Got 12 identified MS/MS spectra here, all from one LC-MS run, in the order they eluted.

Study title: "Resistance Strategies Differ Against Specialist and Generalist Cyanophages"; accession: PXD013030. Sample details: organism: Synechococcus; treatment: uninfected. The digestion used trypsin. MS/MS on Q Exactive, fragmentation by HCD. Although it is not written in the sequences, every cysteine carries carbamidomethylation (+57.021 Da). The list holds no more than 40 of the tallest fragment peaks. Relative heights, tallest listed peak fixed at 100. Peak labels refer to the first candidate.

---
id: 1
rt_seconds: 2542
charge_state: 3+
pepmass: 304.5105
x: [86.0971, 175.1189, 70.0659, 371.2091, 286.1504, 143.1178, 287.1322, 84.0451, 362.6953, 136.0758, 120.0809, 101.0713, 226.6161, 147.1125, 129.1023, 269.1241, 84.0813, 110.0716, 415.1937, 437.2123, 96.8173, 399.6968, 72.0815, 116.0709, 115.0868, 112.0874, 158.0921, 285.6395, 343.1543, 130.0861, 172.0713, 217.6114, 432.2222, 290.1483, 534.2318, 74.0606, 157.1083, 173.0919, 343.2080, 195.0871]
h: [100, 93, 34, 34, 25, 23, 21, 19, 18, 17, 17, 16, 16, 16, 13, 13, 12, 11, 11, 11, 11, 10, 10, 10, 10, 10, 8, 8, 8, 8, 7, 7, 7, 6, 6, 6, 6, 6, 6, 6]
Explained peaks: Imm-L/I at 86.0971 | y1 at 175.1189 | Imm-P at 70.0659 | y6++ at 371.2091 | y2-NH3 at 286.1504 | a2 at 143.1178 | Imm-Q-NH3 at 84.0451 | y6-NH3++ at 362.6953 | Imm-Q at 101.0713 | Imm-R-NH3 at 112.0874 | y1-NH3 at 158.0921 | y1-H2O at 157.1083
Likeliest peptide: GLRPGQQR 90%
Formula: C37H66N16O11
Mass error: -0.0 ppm
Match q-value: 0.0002

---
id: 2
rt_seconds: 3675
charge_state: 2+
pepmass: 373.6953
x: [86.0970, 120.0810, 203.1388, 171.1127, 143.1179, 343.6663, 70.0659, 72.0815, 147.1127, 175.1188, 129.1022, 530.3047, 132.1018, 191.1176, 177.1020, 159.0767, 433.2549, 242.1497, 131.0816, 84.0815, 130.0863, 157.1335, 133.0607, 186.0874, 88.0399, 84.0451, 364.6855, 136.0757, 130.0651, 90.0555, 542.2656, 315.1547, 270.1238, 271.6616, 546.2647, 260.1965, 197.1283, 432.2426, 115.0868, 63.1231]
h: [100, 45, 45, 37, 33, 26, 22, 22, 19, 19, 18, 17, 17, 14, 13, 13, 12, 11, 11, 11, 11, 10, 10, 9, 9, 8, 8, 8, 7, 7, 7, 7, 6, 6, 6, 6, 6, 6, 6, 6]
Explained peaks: Imm-P at 70.0659 | y1 at 147.1127 | y1-H2O at 129.1022 | b2 at 159.0767 | a2 at 131.0816 | Imm-K-NH3 at 84.0815 | y1-NH3 at 130.0863 | precursor-H2O++ at 364.6855
Likeliest peptide: SAAPWSK 90%
Formula: C34H51N9O10
Mass error: +0.2 ppm
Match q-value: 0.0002

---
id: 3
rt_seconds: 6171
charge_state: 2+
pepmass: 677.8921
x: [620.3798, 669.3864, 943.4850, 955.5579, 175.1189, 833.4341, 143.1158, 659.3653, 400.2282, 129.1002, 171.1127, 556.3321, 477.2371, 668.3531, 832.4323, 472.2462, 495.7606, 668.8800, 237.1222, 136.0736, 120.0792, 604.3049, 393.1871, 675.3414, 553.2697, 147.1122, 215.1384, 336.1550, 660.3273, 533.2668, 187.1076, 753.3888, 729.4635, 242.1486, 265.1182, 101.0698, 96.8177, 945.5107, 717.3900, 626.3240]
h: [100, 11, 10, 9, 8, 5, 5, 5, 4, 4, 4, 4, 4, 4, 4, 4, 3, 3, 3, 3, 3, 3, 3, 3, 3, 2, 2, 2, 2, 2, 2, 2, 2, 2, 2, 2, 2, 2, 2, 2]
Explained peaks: y11++ at 620.3798 | precursor-NH3++ at 669.3864 | y9 at 955.5579 | y1 at 175.1189 | b3 at 400.2282 | int GL at 171.1127 | y10++ at 556.3321 | y7 at 729.4635 | b5 at 626.3240
Likeliest peptide: DKRPETGLLGLR 90%
Formula: C58H103N19O18
Mass error: -2.4 ppm
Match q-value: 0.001

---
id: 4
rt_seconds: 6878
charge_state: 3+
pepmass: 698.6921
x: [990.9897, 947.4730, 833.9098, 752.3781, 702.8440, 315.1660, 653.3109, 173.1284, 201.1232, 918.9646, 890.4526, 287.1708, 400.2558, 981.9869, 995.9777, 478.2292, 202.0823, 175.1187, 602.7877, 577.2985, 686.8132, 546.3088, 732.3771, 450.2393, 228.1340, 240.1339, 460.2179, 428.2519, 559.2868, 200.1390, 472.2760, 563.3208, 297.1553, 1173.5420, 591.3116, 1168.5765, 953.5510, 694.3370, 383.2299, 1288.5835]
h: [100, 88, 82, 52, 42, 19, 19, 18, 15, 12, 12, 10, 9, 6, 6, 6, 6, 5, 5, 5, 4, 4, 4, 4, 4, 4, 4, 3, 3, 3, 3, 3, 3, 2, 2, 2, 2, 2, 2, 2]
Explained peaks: y19++ at 990.9897 | y18++ at 947.4730 | y15++ at 833.9098 | y14++ at 752.3781 | y13++ at 702.8440 | b4 at 315.1660 | y12++ at 653.3109 | a2 at 173.1284 | b2 at 201.1232 | y17++ at 918.9646 | y16++ at 890.4526 | a4 at 287.1708 | a5 at 400.2558 | y19-H2O++ at 981.9869 | int SGG at 202.0823 | y1 at 175.1187 | y11++ at 602.7877 | y4 at 546.3088 | y6 at 732.3771 | int GGL at 228.1340 | b3-H2O at 240.1339 | b5 at 428.2519 | a6 at 563.3208 | b4-H2O at 297.1553 | b6 at 591.3116 | y13-NH3++ at 694.3370 | y12-NH3 at 1288.5835
Likeliest peptide: ISGGLYVVTASQGEGESQRR 99%
Formula: C87H144N28O32
Mass error: +2.1 ppm
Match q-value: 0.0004

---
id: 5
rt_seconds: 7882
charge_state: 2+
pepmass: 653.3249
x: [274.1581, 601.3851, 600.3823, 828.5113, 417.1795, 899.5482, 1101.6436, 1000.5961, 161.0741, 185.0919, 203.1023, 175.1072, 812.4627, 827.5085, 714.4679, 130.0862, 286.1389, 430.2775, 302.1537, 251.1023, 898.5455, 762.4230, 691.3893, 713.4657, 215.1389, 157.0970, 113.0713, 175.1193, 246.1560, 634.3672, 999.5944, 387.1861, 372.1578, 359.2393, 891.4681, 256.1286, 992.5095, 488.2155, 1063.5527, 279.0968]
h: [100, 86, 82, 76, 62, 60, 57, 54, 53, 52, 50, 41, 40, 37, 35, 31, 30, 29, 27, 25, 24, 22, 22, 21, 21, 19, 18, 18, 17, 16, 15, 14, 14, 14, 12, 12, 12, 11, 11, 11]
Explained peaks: y7 at 812.4627 | a2 at 251.1023 | y1 at 175.1193 | y3 at 359.2393 | b2 at 279.0968
Likeliest peptide: DYGSAPLQDALR 90%
Formula: C56H88N16O20
Mass error: -0.6 ppm
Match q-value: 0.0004
Further peaks fit a co-eluting peptide: TTTTANLGIALAR/2 at m/z 651.87, with b2 at 203.1023 | y2 at 246.1560 | y4 at 430.2775 | y6 at 600.3823 | y7 at 713.4657 | y8 at 827.5085 | y9 at 898.5455 | y10 at 999.5944

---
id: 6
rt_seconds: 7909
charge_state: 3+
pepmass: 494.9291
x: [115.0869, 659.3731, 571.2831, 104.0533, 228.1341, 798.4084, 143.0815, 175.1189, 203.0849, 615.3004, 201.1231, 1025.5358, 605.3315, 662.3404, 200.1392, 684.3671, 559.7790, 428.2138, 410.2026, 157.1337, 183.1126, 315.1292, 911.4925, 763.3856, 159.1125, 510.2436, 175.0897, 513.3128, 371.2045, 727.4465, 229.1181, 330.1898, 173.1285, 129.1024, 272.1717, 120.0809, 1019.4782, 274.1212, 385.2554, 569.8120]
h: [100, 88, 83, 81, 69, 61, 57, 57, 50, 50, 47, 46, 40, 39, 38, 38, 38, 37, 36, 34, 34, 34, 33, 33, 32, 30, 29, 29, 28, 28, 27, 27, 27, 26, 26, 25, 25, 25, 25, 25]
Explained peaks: a2 at 115.0869 | y5 at 571.2831 | Imm-M at 104.0533 | y7 at 798.4084 | b2 at 143.0815 | y9 at 1025.5358 | y11++ at 605.3315 | y12-NH3++ at 662.3404 | y6 at 684.3671 | y8 at 911.4925 | y3 at 371.2045 | y1-H2O at 129.1024 | b3 at 274.1212 | y10++ at 569.8120
Likeliest peptide: AAMALNLNIAEHSK 99%
Formula: C63H107N19O20S
Mass error: -0.4 ppm
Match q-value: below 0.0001
Further peaks fit a co-eluting peptide: AGADIISVQVEACPHLHR/4 at m/z 494.00, with y1 at 175.1189 | b4 at 315.1292 | b5 at 428.2138 | y5 at 659.3731 | y8 at 1019.4782

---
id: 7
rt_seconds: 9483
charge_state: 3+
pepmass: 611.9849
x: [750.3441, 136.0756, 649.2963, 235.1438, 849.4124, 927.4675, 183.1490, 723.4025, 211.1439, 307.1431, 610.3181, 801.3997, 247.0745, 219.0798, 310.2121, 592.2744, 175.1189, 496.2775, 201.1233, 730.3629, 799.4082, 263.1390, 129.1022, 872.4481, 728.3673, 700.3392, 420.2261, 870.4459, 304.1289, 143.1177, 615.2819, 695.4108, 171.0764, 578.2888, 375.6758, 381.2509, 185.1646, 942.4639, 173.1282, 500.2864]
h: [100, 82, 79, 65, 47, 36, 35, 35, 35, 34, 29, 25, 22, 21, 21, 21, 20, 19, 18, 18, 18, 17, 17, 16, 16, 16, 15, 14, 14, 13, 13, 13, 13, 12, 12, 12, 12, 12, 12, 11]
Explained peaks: y7 at 750.3441 | Imm-Y at 136.0756 | y6 at 649.2963 | a2 at 235.1438 | y8 at 849.4124 | int PI-CO at 183.1490 | int PI at 211.1439 | y2 at 307.1431 | int VPI at 310.2121 | y5 at 592.2744 | int PIVAD at 496.2775 | int VT at 201.1233 | b2 at 263.1390 | y1-H2O at 129.1022 | b9 at 872.4481 | y3 at 420.2261 | y7++ at 375.6758 | int PIVA at 381.2509 | int VT-CO at 173.1282
Likeliest peptide: YVPIVADGGIVTGGDICK 90%
Formula: C81H132N20O26S
Mass error: -0.7 ppm
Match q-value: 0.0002

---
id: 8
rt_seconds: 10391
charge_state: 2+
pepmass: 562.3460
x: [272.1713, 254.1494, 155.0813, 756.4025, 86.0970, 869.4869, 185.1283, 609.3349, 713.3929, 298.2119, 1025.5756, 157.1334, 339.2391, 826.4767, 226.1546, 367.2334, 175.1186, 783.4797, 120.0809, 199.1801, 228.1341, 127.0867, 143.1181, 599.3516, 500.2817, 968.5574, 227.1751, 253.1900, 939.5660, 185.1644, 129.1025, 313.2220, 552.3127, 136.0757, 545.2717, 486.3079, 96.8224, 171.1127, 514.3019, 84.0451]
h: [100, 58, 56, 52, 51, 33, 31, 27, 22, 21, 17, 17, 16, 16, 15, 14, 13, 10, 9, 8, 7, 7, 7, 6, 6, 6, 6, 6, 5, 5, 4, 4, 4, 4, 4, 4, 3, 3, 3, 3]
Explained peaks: Imm-L/I at 86.0970 | y7 at 783.4797 | b3 at 228.1341 | a2 at 143.1181 | y1-H2O at 129.1025 | b2 at 171.1127
Likeliest peptide: AVGIPMLPVVK 85%; else something else 15%
Formula: C53H94N12O12S
Mass error: -5.4 ppm
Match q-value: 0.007

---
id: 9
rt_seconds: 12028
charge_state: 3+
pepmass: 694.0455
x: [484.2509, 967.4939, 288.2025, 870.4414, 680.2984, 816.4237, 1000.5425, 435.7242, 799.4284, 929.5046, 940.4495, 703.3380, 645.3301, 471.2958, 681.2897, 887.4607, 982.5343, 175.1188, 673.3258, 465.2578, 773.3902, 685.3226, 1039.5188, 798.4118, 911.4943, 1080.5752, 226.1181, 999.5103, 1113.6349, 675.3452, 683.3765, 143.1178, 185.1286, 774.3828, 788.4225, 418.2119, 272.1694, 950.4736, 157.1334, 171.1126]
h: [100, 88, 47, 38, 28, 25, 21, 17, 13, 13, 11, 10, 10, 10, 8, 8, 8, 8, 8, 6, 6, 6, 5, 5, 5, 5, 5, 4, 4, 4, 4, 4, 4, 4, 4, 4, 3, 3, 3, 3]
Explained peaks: y9++ at 484.2509 | y9 at 967.4939 | y2 at 288.2025 | y8 at 870.4414 | b9 at 816.4237 | b11 at 1000.5425 | y8++ at 435.7242 | b10 at 929.5046 | b8 at 703.3380 | y6 at 645.3301 | b11-H2O at 982.5343 | y1 at 175.1188 | y7 at 773.3902 | b8-H2O at 685.3226 | b9-H2O at 798.4118 | b10-H2O at 911.4943 | y10 at 1080.5752 | int PQ at 226.1181 | b12 at 1113.6349 | a8 at 675.3452 | int GI-CO at 143.1178 | int LA at 185.1286 | y9-NH3 at 950.4736 | int LA-CO at 157.1334 | int GI at 171.1126
Likeliest peptide: FGIGGDGVILALPPQGQGDLR 99%
Formula: C93H150N26O28
Mass error: +1.6 ppm
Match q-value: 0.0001

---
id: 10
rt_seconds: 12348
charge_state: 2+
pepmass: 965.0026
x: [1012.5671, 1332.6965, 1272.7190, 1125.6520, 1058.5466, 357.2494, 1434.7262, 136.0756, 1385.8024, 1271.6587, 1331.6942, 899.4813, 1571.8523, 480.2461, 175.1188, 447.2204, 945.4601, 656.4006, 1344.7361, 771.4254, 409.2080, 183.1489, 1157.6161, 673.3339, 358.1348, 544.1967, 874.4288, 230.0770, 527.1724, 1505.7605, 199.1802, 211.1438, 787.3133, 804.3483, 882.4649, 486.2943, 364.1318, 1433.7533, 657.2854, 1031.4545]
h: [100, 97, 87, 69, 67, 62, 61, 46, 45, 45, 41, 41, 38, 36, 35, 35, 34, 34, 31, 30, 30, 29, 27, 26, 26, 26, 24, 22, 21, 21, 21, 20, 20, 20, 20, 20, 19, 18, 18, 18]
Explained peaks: y9 at 1012.5671 | y11 at 1272.7190 | y10 at 1125.6520 | y3 at 357.2494 | y12 at 1385.8024 | y8 at 899.4813 | y14 at 1571.8523 | int GELF at 447.2204 | y6 at 656.4006 | y7 at 771.4254 | int PL-CO at 183.1489 | b3 at 358.1348 | b5 at 544.1967 | b2 at 230.0770 | b5-NH3 at 527.1724 | int PL at 211.1438 | b7 at 804.3483 | y8-NH3 at 882.4649 | y4 at 486.2943 | b6 at 657.2854
Likeliest peptide: NDQGELFILQDGIEPLK 99%
Formula: C86H137N21O29
Mass error: +0.8 ppm
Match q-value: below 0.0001

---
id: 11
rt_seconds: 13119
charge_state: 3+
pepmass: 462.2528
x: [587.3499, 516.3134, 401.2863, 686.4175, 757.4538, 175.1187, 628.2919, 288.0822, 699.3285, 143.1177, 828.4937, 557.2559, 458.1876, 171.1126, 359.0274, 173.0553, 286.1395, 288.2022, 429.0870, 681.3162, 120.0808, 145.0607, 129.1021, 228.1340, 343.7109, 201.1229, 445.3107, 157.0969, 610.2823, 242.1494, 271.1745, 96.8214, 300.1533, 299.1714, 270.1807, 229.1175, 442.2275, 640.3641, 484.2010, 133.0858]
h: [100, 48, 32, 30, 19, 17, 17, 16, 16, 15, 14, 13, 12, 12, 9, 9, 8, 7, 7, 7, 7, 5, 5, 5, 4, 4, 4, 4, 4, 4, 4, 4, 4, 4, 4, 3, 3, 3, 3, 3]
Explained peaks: y5 at 587.3499 | y4 at 516.3134 | y3 at 401.2863 | y6 at 686.4175 | y7 at 757.4538 | y1 at 175.1187 | b7 at 628.2919 | b3 at 288.0822 | b8 at 699.3285 | int LG-CO at 143.1177 | y8 at 828.4937 | b6 at 557.2559 | b5 at 458.1876 | int LG at 171.1126 | b2 at 173.0553 | int GDL at 286.1395 | y2 at 288.2022 | b8-H2O at 681.3162 | a2 at 145.0607 | int GV-CO at 129.1021 | int GVA at 228.1340 | y6++ at 343.7109 | int DL-CO at 201.1229 | int GV at 157.0969 | b7-H2O at 610.2823 | int VAA at 242.1494 | y2-NH3 at 271.1745 | int ADL at 300.1533 | int GVAA at 299.1714 | int LGV at 270.1807 | int DL at 229.1175
Likeliest peptide: DGDLGVAAVADLLR 99%
Formula: C59H101N17O21
Mass error: +0.6 ppm
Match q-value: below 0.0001

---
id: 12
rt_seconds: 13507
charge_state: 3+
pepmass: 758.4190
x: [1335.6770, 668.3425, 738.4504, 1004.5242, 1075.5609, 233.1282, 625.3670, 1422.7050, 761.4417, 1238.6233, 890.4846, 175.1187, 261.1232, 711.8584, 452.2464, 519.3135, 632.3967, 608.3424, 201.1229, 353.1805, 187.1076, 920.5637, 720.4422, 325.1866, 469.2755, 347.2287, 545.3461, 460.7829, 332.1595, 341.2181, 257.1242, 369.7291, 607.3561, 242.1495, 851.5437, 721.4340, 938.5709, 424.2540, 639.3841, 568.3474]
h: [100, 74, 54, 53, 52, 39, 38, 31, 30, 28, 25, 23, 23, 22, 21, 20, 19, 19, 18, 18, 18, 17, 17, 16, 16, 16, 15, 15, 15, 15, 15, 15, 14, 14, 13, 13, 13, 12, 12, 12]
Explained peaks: y12 at 1335.6770 | y12++ at 668.3425 | b8 at 738.4504 | y9 at 1004.5242 | y10 at 1075.5609 | int PY-CO at 233.1282 | b7 at 625.3670 | y13 at 1422.7050 | y7 at 761.4417 | y11 at 1238.6233 | y8 at 890.4846 | int PY at 261.1232 | y13++ at 711.8584 | b5-NH3 at 452.2464 | y5 at 519.3135 | y6 at 632.3967 | b7-NH3 at 608.3424 | y4-NH3++ at 201.1229 | b4-NH3 at 353.1805 | b10-H2O at 920.5637 | b8-H2O at 720.4422 | b5 at 469.2755 | y3 at 347.2287 | int PYA at 332.1595 | int GALV at 341.2181 | b3 at 257.1242 | b7-H2O at 607.3561 | int GAL at 242.1495 | b10 at 938.5709 | b6 at 568.3474
Likeliest peptide: QGALVVGLLSPYANEELTASLK 99%
Formula: C102H169N25O33
Mass error: +1.6 ppm
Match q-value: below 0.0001